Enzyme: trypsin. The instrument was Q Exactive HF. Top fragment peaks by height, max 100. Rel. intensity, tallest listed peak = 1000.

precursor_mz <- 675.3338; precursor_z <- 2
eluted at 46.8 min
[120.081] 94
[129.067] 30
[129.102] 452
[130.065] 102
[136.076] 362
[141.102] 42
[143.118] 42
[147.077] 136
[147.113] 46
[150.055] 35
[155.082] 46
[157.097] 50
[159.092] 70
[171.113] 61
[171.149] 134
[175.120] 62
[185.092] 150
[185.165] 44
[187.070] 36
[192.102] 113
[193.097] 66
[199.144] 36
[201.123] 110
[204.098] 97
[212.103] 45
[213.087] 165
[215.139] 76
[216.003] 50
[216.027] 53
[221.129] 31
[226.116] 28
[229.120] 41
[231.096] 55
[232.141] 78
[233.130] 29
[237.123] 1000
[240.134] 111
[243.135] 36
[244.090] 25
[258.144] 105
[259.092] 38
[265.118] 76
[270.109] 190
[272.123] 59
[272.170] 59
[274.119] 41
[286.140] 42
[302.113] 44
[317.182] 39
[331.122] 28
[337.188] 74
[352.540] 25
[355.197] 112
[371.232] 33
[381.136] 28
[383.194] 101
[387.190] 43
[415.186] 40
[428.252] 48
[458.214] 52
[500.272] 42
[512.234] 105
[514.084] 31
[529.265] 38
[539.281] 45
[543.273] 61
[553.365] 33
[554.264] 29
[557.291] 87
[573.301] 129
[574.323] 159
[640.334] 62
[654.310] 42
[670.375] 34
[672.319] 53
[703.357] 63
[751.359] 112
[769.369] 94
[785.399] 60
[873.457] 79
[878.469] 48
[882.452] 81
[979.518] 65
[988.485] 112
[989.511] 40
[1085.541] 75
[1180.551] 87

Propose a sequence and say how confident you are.
TYPDGLEKELGGA
Match probability: 0.99
Other candidates: none close

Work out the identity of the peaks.
129.067 -> y2-H2O+, 136.076 -> Imm-Y, 147.077 -> y2+, 204.098 -> y3+, 237.123 -> a2+, 265.118 -> b2+, 270.109 -> internal-PDG, 286.140 -> internal-DGL, 317.182 -> y4+, 383.194 -> internal-PDGL, 428.252 -> internal-GLEK, 500.272 -> internal-LEKE, 512.234 -> internal-PDGLE, 543.273 -> y11++, 557.291 -> y6-NH3+, 574.323 -> y6+, 703.357 -> y7+, 873.457 -> y9+, 988.485 -> y10+, 1085.541 -> y11+

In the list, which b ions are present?
b2.